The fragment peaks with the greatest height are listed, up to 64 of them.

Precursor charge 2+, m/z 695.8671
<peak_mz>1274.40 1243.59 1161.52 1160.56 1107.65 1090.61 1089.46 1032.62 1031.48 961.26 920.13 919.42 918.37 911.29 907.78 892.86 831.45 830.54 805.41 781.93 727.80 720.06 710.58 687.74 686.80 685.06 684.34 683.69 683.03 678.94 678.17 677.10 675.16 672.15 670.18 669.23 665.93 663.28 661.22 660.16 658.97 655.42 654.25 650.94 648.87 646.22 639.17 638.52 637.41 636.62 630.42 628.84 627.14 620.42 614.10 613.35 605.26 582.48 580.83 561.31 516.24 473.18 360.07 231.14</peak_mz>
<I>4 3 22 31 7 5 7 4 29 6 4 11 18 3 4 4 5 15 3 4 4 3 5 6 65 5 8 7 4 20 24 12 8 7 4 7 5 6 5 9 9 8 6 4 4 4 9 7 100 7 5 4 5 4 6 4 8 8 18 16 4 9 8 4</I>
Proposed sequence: VMASGDPFLLELV - almost certain, 98%
Mods: none; Elemental formula: C64H103N13O19S; Theoretical neutral mass: 1389.7214 Da; Intensity explained: 37%; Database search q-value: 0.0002; Neutral mass: 1389.720 Da; Residues whose order the peaks leave open: V1-M2, S4-D6, P7-F8, E11-V13
Fragment annotation: 360.07 y3 | 473.18 y4 | 830.54 y7 | 1089.46 y10 | 1160.56 y11 | 561.31 b6 | 805.41 b8 | 918.37 b9 | 1031.48 b10 | 686.80 parent-H2O++ | 831.45 y7 iso1 | 919.42 b9 iso1 | 1032.62 b10 iso1 | 1090.61 y10 iso1 | 1161.52 y11 iso1

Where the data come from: Proteolysis was carried out with trypsin. Acquired with CID fragmentation. Low-resolution MS/MS; allow 0.5 m/z on fragment masses.